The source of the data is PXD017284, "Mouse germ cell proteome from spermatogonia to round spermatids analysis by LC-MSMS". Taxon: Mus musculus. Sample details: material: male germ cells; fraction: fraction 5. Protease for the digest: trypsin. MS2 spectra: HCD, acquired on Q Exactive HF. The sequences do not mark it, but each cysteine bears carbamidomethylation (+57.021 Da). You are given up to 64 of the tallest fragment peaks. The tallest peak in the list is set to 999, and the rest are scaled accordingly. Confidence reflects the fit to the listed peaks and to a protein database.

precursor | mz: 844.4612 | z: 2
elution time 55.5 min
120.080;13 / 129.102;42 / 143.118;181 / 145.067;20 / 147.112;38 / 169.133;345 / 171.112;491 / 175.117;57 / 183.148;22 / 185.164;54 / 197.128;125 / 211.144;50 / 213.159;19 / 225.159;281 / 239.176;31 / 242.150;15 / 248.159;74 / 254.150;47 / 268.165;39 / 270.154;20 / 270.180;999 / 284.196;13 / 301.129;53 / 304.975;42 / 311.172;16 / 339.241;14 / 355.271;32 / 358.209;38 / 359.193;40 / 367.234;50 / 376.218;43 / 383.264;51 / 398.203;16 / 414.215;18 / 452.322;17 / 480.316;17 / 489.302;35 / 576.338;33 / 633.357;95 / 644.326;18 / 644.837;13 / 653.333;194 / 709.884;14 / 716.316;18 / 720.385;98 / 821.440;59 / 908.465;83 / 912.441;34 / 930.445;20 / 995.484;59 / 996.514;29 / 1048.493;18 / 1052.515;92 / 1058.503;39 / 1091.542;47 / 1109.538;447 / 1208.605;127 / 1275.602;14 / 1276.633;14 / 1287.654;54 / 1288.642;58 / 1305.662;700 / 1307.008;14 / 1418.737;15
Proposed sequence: GLVLPVGGSSTSGSLQTK
Match confidence: 99%
Modifications: none | Molecular formula: C72H126N20O26 | Calculated monoisotopic mass: 1686.9152 Da | Share of listed intensity explained: 85% | Bond coverage: 15 of 17 | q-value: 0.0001
Fragment ions:
147.112: y_1
248.159: y_2
376.218: y_3
489.302: y_4
576.338: y_5
633.357: y_6
720.385: y_7
821.440: y_8
908.465: y_9
1052.515: y_11
1109.538: y_12
1208.605: y_13
1305.662: y_14
653.333: y_14^2+
1418.737: y_15
171.112: b_2
270.180: b_3
383.264: b_4
480.316: b_5
129.102: y_1-18
358.209: y_3-18
359.193: y_3-17
1091.542: y_12-18
1287.654: y_14-18
1288.642: y_14-17
644.326: y_14-18^2+
143.118: a_2
355.271: a_4
452.322: a_5
169.133: internal PV-28
183.148: internal LP-28
185.164: internal LV-28
197.128: internal PV
211.144: internal LP
213.159: internal LV
242.150: internal LQ
254.150: internal PVG
311.172: internal PVGG
367.234: internal LPVG
398.203: internal PVGGS